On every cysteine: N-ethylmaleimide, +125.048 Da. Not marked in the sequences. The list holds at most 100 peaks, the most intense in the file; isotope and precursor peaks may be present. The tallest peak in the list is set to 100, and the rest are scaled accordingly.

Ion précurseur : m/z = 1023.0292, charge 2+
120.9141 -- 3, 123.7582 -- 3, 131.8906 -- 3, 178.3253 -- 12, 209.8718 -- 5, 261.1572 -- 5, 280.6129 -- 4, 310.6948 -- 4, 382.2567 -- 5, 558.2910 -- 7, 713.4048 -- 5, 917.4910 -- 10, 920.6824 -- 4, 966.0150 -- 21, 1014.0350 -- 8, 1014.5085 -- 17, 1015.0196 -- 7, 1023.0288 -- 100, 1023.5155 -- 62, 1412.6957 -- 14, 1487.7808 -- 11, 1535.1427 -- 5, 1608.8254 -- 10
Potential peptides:
1) NPPKPVPIADLSEEPAENK - fairly confident
Formula: C90H145N23O31 | Monoisotopic mass: 2044.0477 Da | Precursor mass error: -1.9 ppm | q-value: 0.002 | Measured neutral mass: 2044.044 Da
Annotation: 966.0150 = y18++, 1412.6957 = y13+, 1487.7808 = b14+, 1608.8254 = y15+, 917.4910 = y17++, 1014.0350 = p-H2O++, 558.2910 = y5+, 261.1572 = y2+, 713.4048 = b7-NH3+

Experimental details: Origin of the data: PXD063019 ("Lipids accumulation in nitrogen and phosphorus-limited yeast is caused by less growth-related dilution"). Species in the dataset: Yarrowia lipolytica and Rhodotorula toruloides. The sample: strain: IFO0880; material: cells; method: label-free data-dependent acquisition, Orbitrap Fusion Lumos. The digesting enzyme was trypsin. The technique used to fragment the peptides was HCD.